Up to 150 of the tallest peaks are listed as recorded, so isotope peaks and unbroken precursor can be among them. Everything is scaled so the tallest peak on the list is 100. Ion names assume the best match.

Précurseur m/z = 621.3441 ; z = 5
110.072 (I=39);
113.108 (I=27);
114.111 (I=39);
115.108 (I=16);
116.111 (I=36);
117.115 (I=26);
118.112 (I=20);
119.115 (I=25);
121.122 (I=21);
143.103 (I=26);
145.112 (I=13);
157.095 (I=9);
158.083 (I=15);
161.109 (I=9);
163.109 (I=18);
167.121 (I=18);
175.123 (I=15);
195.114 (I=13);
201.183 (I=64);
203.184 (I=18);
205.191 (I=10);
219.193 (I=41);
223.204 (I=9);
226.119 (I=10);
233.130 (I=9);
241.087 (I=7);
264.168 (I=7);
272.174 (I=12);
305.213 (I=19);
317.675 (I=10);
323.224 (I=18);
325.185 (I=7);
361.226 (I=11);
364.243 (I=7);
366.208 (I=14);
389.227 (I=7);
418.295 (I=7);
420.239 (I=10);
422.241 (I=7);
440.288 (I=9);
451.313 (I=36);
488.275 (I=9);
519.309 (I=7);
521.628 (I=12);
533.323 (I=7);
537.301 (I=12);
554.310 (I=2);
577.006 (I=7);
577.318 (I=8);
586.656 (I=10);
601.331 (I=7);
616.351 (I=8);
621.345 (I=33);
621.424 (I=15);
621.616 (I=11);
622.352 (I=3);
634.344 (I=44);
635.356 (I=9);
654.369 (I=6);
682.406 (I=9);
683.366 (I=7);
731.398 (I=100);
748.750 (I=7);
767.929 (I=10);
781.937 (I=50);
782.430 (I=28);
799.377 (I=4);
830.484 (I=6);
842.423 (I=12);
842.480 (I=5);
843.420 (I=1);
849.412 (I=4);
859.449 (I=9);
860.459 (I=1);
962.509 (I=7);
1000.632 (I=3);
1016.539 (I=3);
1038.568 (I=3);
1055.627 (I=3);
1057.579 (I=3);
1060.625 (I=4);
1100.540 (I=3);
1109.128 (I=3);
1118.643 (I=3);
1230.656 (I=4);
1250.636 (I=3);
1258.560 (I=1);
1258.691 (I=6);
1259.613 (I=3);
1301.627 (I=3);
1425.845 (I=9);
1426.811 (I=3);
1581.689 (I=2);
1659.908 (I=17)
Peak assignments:
* 731.40 = y(6)
* 781.94 = b(11)(2+)
* 634.34 = y(5)
* 114.11 = reporter ion
* 110.07 = imm(H)
* 116.11 = reporter ion
* 621.35 = precursor(5+)
* 113.11 = reporter ion
* 117.12 = reporter ion
* 119.12 = reporter ion
* 121.12 = reporter ion
* 118.11 = reporter ion
* 305.21 = intact tag
* 1659.91 = b(12)
* 115.11 = reporter ion
* 366.21 = y(6)(2+)
* 842.42 = y(7)-NH3
* 272.17 = y(2)
* 521.63 = b(11)(3+)
* 317.68 = y(5)(2+)
* 859.45 = y(7)
* 325.19 = int. PVQ
* 422.24 = int. PPVQ
* 683.37 = b(16)(3+)
* 748.75 = b(18)(3+)
* 962.51 = b(6)
* 849.41 = b(5)
* 1038.57 = y(9)-NH3
* 843.42 = y(7)-NH3 13C
* 860.46 = y(7) 13C
Top candidate: [iTRAQ8plex]-TEEQGIPRPLHPPPPPPVQPPQHPR
Chance of being right: 90%
Next best: -
PTMs: an iTRAQ 8-plex tag on the N-terminus | Precursor mass error: +0.4 ppm | Explained intensity: 49% | Backbone bonds with an ion: 9 of 24 | Protein match: Apoptotic chromatin condensation inducer in the nucleus (ACIN1, Q9UKV3) | Residues: 1108-1132

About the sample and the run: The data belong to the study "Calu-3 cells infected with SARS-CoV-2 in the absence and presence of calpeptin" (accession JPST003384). Taxon: Homo sapiens. The study examines how the proteome of the human lung adenocarcinoma cell line Calu-3 changes on SARS-CoV-2 infection. Infection was done with and without calpeptin, a cysteine protease inhibitor that acts on the viral protease Mpro and on host cathepsin L and calpain. Each sample was fractionated, apparently by cation exchange, and the fractions were analysed by LC-MS/MS. Protease for the digest: trypsin. Run on TripleTOF 5600.